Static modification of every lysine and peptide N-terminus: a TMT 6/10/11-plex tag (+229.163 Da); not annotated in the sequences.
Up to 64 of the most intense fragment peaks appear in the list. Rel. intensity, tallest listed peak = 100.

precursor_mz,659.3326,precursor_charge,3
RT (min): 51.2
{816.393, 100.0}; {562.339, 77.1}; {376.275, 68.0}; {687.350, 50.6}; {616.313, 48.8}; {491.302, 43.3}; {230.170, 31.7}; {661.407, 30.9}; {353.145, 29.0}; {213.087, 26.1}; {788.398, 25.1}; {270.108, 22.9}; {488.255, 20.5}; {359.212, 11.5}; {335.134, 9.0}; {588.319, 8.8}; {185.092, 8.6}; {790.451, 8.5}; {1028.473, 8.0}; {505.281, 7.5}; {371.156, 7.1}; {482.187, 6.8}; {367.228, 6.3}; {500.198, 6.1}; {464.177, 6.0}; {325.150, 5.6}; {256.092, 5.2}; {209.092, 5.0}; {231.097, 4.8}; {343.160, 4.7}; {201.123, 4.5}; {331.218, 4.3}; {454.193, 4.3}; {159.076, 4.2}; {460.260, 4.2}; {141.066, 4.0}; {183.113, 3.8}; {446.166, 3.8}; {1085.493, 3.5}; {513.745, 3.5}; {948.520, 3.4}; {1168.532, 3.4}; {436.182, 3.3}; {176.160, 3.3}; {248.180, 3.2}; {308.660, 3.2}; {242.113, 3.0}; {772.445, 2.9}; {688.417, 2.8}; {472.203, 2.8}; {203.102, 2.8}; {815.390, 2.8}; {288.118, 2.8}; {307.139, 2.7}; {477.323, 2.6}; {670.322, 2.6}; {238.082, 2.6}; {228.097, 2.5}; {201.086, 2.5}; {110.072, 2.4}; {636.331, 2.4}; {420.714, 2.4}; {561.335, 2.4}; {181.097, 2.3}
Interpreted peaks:
ion	m/z
y1	376.275
y2	491.302
y3	562.339
y4	661.407
y5	790.451
y7	948.520
b1	359.212
b2	488.255
b3	616.313
b4	687.350
b5	816.393
b7	1028.473
b8	1085.493
y5-H2O	772.445
b4-NH3	670.322
b9-H2O	1168.532
a1	331.218
a2	460.260
a3	588.319
a5	788.398
internal GT-H2O	141.066
internal GT	159.076
internal PD-CO	185.092
internal AE	201.086
internal TE-CO	203.102
internal PD	213.087
internal TE	231.097
internal PDG	270.108
internal GTE	288.118
internal PDGT	371.156
internal PDGTE	500.198
intact tag	230.170
Top hit: EEQAEPDGTEVADK
How sure: 99%
Other candidates: n/a
Modified residues: only the fixed ones
Precursor error: -1.4 ppm
Matched intensity: 81%
Bonds covered: 12 of 13
Precursor neutral mass: 1974.976 Da
Order not fixed by the main ion series: P6-D7

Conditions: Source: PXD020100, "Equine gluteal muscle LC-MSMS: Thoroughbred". The sample material stems from Equus caballus. Conditions of this sample: strain: Thoroughbred; material: gluteus medius muscle; mixed groups: 5 RER-susceptible and 5 control horses in one TMT11 multiplex. Proteins were subjected to digestion with trypsin. Instrument used: Q Exactive HF.